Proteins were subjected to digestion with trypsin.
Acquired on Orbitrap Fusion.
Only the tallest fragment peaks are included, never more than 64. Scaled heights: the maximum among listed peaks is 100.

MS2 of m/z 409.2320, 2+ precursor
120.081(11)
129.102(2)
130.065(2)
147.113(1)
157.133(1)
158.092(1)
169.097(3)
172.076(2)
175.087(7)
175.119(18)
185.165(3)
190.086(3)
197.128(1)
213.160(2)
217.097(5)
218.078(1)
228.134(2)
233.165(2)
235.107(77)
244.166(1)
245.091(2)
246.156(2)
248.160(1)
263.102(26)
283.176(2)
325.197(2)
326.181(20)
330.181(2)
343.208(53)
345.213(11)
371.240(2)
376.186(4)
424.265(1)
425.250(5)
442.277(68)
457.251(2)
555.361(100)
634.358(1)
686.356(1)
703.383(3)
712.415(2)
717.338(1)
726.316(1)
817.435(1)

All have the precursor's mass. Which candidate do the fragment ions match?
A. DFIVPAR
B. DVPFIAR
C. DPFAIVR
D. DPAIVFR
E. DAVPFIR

Choose A, DFIVPAR. Matched b and y ion counts: 7 for A, 2 for B, 1 for C, 1 for D and 1 for E.

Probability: 0.98
Labelled peaks: y1 +R 175.12, y2 +A 246.16, y3 +P 343.21, y4 +V 442.28, y5 +I 555.36, b2 +DF 263.10, b3 +I 376.19, y1-NH3 158.09, y3-H2O 325.20, y3-NH3 326.18, y4-H2O 424.27, y4-NH3 425.25, b2-H2O 245.09, a2 235.11, internal PA 169.10, internal IV-CO 185.17, internal VP 197.13, internal IV 213.16, imm(F) 120.08